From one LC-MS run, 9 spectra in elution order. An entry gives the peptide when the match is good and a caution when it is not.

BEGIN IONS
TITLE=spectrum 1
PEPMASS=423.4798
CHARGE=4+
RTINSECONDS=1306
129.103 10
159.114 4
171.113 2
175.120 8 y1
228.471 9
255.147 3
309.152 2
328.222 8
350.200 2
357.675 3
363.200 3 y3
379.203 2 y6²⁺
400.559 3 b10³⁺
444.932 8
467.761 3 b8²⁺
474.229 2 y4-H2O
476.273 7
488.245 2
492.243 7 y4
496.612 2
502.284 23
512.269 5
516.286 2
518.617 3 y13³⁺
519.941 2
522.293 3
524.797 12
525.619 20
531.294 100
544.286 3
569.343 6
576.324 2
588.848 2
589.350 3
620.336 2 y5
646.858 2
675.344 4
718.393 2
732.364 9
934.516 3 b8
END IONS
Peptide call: HGDIIRLEHKETSR (90%)
Modifications: none | Theoretical neutral mass: 1689.8911 Da | Mass error: -0.6 ppm | Explained intensity: 12% | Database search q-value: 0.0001 | From protein: Protein O-mannosyl-transferase 2 (POMT2, Q9UKY4) | Protein positions: 408-421 | Precursor neutral mass: 1689.890 Da | Stretches of unproven order: G2-E8, T12-S13

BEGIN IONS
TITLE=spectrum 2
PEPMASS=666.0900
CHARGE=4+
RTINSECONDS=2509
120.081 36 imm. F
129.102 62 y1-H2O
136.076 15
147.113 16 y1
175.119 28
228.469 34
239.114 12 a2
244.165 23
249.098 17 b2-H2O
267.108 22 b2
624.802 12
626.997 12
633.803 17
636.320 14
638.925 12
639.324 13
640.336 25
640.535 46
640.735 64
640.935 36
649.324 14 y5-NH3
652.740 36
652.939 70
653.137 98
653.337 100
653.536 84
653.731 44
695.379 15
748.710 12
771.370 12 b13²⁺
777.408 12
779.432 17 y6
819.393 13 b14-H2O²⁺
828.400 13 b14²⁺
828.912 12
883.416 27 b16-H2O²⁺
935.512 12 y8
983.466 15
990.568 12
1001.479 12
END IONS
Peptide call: EHPLQRNHEDTLANAGVLFDKEK (90%)
Modifications: none | Theoretical neutral mass: 2660.3307 Da | Mass error: +0.1 ppm | Explained intensity: 24% | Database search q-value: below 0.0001 | From protein: Zinc finger protein 536 (ZNF536, O15090) | Protein positions: 541-563 | Precursor neutral mass: 2660.331 Da | Stretches of unproven order: E1-H2, P3-A13, G16-V17, L18-E22

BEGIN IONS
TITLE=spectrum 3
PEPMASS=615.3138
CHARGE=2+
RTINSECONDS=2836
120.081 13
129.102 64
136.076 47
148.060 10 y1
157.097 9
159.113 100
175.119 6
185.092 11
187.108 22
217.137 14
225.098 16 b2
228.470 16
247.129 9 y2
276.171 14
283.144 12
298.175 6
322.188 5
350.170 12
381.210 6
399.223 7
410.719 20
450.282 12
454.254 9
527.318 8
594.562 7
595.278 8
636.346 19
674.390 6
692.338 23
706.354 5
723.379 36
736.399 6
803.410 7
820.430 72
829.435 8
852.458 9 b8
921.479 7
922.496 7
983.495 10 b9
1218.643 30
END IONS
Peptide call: SHSLKDLAMVE (90%)
Modifications: none | Theoretical neutral mass: 1228.6122 Da | Mass error: +0.7 ppm | Explained intensity: 8% | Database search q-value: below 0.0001 | From protein: Small subunit processome component 20 homolog (UTP20, O75691) | Protein positions: 2775-2785 | Precursor neutral mass: 1228.613 Da | Stretches of unproven order: S1-H2, S3-A8
Probably co-isolated: SVYFKPSLTPSGEFRK [z=3] - b2 187.108, b3 350.170, y3 450.282, y5 636.346, y6 723.379, y7 820.430, y8 921.479, y11 1218.643

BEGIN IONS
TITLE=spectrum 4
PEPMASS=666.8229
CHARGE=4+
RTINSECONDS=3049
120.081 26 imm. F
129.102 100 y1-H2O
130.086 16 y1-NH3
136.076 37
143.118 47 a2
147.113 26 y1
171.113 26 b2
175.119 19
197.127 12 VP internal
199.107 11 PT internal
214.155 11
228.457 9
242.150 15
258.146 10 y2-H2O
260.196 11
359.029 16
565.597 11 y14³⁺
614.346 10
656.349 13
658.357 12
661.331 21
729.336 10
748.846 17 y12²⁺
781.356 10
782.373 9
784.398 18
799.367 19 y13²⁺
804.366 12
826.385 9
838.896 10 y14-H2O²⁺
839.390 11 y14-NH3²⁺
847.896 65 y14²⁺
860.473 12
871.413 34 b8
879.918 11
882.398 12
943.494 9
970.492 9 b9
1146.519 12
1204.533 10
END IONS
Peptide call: GLEGKEQEVPTFTELSRENDEEK (90%)
Modifications: none | Theoretical neutral mass: 2663.2562 Da | Mass error: +2.3 ppm | Explained intensity: 59% | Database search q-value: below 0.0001 | From protein: DNA/RNA-binding protein KIN17 (KIN, O60870) | Protein positions: 180-202 | Precursor neutral mass: 2663.262 Da | Stretches of unproven order: G1-L2, E3-E8, F12-E22

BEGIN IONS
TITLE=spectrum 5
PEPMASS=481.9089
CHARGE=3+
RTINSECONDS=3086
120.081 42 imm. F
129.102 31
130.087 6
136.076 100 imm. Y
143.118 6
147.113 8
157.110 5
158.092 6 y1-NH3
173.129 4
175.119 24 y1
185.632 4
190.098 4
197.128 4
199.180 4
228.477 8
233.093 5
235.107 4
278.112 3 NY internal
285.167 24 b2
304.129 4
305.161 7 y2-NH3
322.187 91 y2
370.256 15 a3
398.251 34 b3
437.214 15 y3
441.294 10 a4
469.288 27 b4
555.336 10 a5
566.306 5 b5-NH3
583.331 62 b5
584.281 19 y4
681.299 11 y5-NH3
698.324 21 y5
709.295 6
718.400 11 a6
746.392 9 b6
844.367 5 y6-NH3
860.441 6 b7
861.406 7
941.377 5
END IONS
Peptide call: RQLANYNFDFR (99%)
Modifications: none | Theoretical neutral mass: 1442.7055 Da | Mass error: -0.4 ppm | Explained intensity: 83% | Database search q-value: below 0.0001 | From protein: Phosphatidylserine lipase ABHD16A (ABHD16A, O95870) | Protein positions: 144-154 | Precursor neutral mass: 1442.705 Da | Stretches of unproven order: R1-Q2

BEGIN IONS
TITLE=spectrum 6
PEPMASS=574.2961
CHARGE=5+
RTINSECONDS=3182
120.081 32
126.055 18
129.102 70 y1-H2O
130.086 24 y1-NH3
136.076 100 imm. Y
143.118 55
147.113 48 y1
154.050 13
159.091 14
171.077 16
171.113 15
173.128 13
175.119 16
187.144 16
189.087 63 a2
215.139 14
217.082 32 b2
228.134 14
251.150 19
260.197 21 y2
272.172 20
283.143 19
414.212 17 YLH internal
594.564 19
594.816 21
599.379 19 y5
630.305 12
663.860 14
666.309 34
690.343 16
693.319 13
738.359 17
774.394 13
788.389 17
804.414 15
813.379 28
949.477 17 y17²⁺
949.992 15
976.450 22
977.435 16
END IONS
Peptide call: SEYLHINITGEDRSQQPGDKPLELK (60%) / anything else (40%)
Precursor neutral mass: 2866.444 Da

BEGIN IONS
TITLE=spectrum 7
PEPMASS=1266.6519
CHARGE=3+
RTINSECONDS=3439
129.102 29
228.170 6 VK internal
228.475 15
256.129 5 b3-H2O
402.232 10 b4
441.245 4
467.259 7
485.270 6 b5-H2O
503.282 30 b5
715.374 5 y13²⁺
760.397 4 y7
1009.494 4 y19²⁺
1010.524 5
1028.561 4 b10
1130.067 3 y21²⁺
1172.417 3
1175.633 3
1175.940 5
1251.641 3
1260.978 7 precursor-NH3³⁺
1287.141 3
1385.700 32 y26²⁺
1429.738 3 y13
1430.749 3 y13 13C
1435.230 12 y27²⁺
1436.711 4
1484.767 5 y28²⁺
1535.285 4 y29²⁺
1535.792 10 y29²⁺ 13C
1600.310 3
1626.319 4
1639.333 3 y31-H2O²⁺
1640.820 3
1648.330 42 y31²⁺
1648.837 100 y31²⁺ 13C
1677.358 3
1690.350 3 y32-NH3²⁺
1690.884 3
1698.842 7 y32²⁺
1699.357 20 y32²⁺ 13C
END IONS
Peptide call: SSVKTPETVVPTALELQPSTSTDRPVTSEPTSQATR (90%)
Modifications: none | Theoretical neutral mass: 3796.9331 Da | Mass error: +0.2 ppm | Explained intensity: 77% | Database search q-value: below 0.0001 | From protein: Mediator of DNA damage checkpoint protein 1 (MDC1, Q14676) | Protein positions: 1194-1229 | Precursor neutral mass: 3796.934 Da | Stretches of unproven order: S1-K4, P6-E7, P11-E15, L16-Q17, P18-D23, R24-E29, P30-R36

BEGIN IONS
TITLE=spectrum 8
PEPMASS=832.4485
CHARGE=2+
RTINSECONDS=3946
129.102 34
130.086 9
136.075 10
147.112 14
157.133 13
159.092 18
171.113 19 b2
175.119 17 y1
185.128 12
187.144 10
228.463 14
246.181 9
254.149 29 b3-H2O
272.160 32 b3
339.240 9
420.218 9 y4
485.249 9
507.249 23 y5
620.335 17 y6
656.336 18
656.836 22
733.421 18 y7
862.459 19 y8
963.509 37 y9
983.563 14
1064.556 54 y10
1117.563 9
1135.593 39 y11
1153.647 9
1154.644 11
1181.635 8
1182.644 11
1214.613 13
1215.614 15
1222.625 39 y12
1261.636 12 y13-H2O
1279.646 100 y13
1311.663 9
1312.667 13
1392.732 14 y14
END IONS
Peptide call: IGTLGSATTELLSGSTR (99%)
Modifications: none | Theoretical neutral mass: 1662.8788 Da | Mass error: +2.2 ppm | Explained intensity: 60% | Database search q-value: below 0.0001 | From protein: Zinc finger protein 106 (ZNF106, Q9H2Y7) | Protein positions: 604-620 | Precursor neutral mass: 1662.882 Da | Stretches of unproven order: I1-G2, G14-T16

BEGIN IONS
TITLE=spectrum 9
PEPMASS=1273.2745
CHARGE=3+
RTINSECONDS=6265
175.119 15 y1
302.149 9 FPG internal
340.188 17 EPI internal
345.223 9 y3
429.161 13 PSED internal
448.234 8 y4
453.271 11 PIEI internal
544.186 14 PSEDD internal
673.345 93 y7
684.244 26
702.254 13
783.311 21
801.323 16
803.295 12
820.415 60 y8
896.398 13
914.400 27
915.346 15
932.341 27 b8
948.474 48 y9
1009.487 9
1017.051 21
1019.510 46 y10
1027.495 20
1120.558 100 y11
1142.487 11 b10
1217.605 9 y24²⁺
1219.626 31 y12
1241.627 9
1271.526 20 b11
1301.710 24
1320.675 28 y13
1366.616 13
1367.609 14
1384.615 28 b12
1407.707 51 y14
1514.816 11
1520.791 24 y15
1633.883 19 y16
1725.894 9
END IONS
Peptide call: VTEDENDEPIEIPSEDDGTVLLSTVTAQFPGACGLR (99%)
Modifications: none | Theoretical neutral mass: 3816.7888 Da | Mass error: +3.4 ppm | Explained intensity: 72% | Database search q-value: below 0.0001 | From protein: TAR DNA-binding protein 43 (TARDBP, Q13148) | Protein positions: 7-42 | Precursor neutral mass: 3816.802 Da | Stretches of unproven order: V1-E8, P9-I10, P13-V20, P30-A32, G34-L35

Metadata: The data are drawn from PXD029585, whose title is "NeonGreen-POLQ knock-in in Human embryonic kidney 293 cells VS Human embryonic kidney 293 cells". Material from Homo sapiens was analysed. Pull-down of endogenously NeonGreen-tagged DNA polymerase theta (Polθ) from nuclear extracts of HEK-293T knock-in cells to identify its binding partners, compared with the same beads incubated in extracts of untagged parental HEK cells. The study addresses how Polθ repairs DNA double-strand breaks in mitosis and interacts with homologous recombination proteins; three independent experiments were analysed. Digestion: trypsin. Recorded with HCD fragmentation (instrument: Orbitrap Exploris 480).